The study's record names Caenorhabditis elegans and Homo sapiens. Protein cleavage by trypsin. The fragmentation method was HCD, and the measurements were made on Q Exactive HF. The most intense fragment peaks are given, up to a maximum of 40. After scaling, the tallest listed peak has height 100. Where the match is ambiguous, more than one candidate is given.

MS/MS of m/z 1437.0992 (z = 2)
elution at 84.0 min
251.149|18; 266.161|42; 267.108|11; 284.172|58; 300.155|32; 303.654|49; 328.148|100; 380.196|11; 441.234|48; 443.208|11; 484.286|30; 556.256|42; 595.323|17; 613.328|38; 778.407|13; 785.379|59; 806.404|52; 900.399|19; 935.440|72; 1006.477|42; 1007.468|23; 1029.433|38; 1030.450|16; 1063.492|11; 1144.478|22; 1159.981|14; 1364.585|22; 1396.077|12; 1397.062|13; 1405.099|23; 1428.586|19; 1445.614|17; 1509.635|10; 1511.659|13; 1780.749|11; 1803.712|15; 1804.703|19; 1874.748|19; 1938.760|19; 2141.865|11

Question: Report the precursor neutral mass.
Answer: 2872.184 Da [(m/z − 1.00728) × 2].

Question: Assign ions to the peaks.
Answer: internal LH (251.149), y2-H2O+ (266.161), internal HE (267.108), y2+ (284.172), a3+ (300.155), b3+ (328.148), b4+ (441.234), y4+ (484.286), b5+ (556.256), y5-H2O+ (595.323), y5+ (613.328), a7+ (778.407), y7+ (785.379), b7+ (806.404), y8+ (900.399), b8+ (935.440), b9+ (1006.477), y9+ (1029.433), b10+ (1063.492), y10+ (1144.478), b13+ (1364.585), prec-CH4SO++ (1405.099), prec-NH3++ (1428.586), y13-CH4SO+ (1445.614), y13+ (1509.635), b14+ (1511.659), b17-CH4SO+ (1780.749), y17-CH4SO+ (1803.712), y17-CH4SO+ isotope (1804.703), y18-CH4SO+ (1874.748), y18+ (1938.760)

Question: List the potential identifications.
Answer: [Acetyl]-ADVLDLHEAGGEDFAM[Oxidation]DEDGDESIHK
Probability: 0.99

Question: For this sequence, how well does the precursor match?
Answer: Calculated m/z: 1437.1063; error: -5.0 ppm.

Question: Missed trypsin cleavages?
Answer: The peptide contains none.

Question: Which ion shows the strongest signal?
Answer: mz=328.148; ion=b3+; description=the first 3 residues (ADV), charge 1+